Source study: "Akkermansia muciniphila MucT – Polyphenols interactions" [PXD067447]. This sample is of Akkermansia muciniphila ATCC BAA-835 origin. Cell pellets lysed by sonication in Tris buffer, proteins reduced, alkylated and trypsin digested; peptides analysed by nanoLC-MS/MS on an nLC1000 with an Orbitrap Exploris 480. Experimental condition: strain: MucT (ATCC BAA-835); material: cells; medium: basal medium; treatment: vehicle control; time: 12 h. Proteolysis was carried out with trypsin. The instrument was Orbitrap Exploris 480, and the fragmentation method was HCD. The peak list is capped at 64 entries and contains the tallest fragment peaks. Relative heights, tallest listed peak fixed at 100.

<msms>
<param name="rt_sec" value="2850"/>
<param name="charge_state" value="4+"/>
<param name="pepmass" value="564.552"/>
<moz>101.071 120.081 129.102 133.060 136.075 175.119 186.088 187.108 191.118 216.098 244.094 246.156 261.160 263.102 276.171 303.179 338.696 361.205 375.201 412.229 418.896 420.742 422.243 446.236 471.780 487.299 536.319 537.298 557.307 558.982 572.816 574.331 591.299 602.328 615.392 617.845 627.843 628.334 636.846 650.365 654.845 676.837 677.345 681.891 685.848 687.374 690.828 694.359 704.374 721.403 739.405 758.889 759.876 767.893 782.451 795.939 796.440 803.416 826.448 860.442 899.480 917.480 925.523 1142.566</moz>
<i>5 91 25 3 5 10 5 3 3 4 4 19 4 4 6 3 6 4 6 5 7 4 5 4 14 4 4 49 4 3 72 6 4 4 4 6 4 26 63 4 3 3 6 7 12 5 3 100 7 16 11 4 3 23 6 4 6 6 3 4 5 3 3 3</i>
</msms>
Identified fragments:
175.119	y1
246.156	y2
375.201	y3
687.374	y6
422.243	y7^2
471.780	y8^2
537.298	y9^2
572.816	y10^2
636.846	y11^2
694.359	y12^2
767.893	y13^2
803.416	y14^2
276.171	b2
536.319	b4
650.365	b5
721.403	b6
361.205	b6^2
826.448	y7-NH3
925.523	y8-NH3
627.843	y11-H2O^2
628.334	y11-NH3^2
685.848	y12-NH3^2
758.889	y13-H2O^2
704.374	b6-NH3
186.088	NA internal
216.098	DQ-CO internal
244.094	DQ internal
261.160	FL internal
263.102	FD internal
446.236	FLNA internal
101.071	Imm-Q
120.081	Imm-F
Possible identities:
1) FKFLNAFDQAMVRLAQEAR	firm, 98%
Modifications: none
Share of listed intensity explained: 78%
Observed mass: 2254.179 Da